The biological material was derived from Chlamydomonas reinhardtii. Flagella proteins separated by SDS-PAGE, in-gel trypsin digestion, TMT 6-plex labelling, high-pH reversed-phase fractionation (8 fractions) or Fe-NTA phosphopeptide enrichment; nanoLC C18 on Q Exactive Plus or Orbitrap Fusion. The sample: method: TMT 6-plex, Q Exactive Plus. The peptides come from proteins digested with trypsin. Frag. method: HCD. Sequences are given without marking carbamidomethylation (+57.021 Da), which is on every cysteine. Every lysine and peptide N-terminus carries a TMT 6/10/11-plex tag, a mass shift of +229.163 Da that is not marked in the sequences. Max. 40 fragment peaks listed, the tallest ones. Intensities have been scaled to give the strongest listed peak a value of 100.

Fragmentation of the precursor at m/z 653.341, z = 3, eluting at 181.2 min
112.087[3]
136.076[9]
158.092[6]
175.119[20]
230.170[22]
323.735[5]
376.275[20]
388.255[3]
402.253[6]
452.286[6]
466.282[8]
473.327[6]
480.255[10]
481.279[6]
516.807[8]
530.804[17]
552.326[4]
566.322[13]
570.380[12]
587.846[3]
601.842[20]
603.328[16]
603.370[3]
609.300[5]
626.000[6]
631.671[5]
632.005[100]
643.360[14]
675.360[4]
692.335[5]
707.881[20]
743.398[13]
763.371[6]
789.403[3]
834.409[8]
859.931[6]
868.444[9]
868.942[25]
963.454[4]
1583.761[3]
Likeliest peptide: SKEQEAAM(ox)EAYAR 99%
Mods: oxidation on M8
Monoisotopic mass: 1956.9981 Da
Bond coverage: 8 of 12
Protein: Trichohyalin-plectin-homology domain-containing protein (CHLRE_02g078550v5, A0A2K3E0E3)
Location: 246-258
Taxon: Chlamydomonas reinhardtii
Precursor neutral mass: 1957.001 Da
Peaks accounted for:
112.087[3] = immonium R-NH3
136.076[9] = immonium Y
158.092[6] = y1-NH3
175.119[20] = y1
230.170[22] = intact tag
323.735[5] = unknown
376.275[20] = unknown
388.255[3] = unknown
402.253[6] = b3++
452.286[6] = unknown
466.282[8] = b4++
473.327[6] = unknown
480.255[10] = y4
481.279[6] = unknown
516.807[8] = unknown
530.804[17] = b5++
552.326[4] = unknown
566.322[13] = b6++
570.380[12] = unknown
587.846[3] = unknown
601.842[20] = b7++
603.328[16] = unknown
603.370[3] = unknown
609.300[5] = y5
626.000[6] = unknown
631.671[5] = unknown
632.005[100] = precursor-CH4SO+++
643.360[14] = unknown
675.360[4] = b8++
692.335[5] = y6-CH4SO
707.881[20] = unknown
743.398[13] = unknown
763.371[6] = y7-CH4SO
789.403[3] = unknown
834.409[8] = y8-CH4SO
859.931[6] = unknown
868.444[9] = unknown
868.942[25] = unknown
963.454[4] = y9-CH4SO
1583.761[3] = unknown